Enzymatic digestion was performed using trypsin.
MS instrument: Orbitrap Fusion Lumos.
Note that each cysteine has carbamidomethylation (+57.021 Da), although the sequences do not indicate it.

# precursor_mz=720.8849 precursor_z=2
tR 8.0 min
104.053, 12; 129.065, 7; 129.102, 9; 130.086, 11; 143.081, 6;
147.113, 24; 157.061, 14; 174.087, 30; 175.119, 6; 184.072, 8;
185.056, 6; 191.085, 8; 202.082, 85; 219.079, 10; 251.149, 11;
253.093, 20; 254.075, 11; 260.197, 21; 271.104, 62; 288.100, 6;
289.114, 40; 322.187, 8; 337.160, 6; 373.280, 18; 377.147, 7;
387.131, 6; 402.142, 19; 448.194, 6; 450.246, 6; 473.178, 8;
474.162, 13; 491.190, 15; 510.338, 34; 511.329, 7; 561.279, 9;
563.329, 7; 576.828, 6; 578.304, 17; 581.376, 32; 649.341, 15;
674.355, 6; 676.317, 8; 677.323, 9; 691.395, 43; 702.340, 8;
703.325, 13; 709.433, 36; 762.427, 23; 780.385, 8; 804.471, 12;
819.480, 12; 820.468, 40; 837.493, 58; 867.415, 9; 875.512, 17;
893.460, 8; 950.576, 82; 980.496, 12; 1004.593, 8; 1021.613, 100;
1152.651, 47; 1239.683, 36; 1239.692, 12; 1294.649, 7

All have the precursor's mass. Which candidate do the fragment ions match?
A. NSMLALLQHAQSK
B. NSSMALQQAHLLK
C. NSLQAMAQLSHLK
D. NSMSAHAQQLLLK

It's B: NSSMALQQAHLLK. Counting the matched b and y ions gives 4 for A, 16 for B, 5 for C and 9 for D.

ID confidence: 0.99
Peak identities:
immonium M: 104.053
y1-18: 129.102
y1-17: 130.086
y1: 147.113
a2: 174.087
b2-18: 184.072
b2-17: 185.056
SM-28 internal: 191.085
b2: 202.082
SM internal: 219.079
HL internal: 251.149
y2: 260.197
b3-18: 271.104
b3: 289.114
AHL internal: 322.187
QAH internal: 337.160
y3: 373.280
SSMA internal: 377.147
b4-18: 402.142
QAHL internal: 450.246
b5-18: 473.178
b5-17: 474.162
b5: 491.190
y4: 510.338
y10(2+): 576.828
y5: 581.376
y6: 709.433
y7-17: 820.468
y7: 837.493
y8: 950.576
y9-17: 1004.593
y9: 1021.613
y10: 1152.651
y11: 1239.692
b12: 1294.649